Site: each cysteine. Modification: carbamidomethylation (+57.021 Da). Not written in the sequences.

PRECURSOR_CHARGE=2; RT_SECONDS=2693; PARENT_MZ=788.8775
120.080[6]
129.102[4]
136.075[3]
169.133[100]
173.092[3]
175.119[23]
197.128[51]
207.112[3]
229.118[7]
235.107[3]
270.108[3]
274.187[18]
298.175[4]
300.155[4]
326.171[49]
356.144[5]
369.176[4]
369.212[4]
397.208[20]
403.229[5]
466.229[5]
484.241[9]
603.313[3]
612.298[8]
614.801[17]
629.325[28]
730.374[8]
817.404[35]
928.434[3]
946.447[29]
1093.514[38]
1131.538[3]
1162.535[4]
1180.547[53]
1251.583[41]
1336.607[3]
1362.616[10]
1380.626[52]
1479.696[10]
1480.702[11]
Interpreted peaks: {"y1": 175.119, "y2": 274.187, "y3": 403.229, "y5": 629.325, "y6": 730.374, "y7": 817.404, "y8": 946.447, "y9": 1093.514, "y10": 1180.547, "y11": 1251.583, "y12": 1380.626, "y13": 1479.696, "b2": 197.128, "b3": 326.171, "b4": 397.208, "b5": 484.241, "y5-NH3": 612.298, "y8-H2O": 928.434, "y10-H2O": 1162.535, "y12-H2O": 1362.616, "b5-H2O": 466.229, "a2": 169.133, "a3": 298.175, "a4": 369.212, "int(SF-CO)": 207.112, "int(VE)": 229.118, "int(SF)": 235.107, "int(VEA)": 300.155, "int(PEE)": 356.144, "immonium F": 120.080, "y13 isotope": 1480.702}
Matches:
#1 PVEASFESTPEEVR, probability 0.99
Mods: none
Elemental formula: C68H105N17O26
Monoisotopic mass: 1575.7417 Da
Error: -0.8 ppm
Share of listed intensity explained: 94%
Cleavages seen: 12 of 13
Source protein: Inactive pancreatic lipase-related protein 1 (PNLIPRP1, P54315)
Location: 195-208
Organism: Homo sapiens
Residues the ladder does not order: P10-E11

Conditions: Sample origin: Homo sapiens. The sample: clinical group: histologically normal; time: adult; material: pancreas; extract: basic reversed-phase peptide fractionation; method: basic reversed-phase fractionation, LTQ Orbitrap Elite; fraction: 20. Dissociation method: HCD.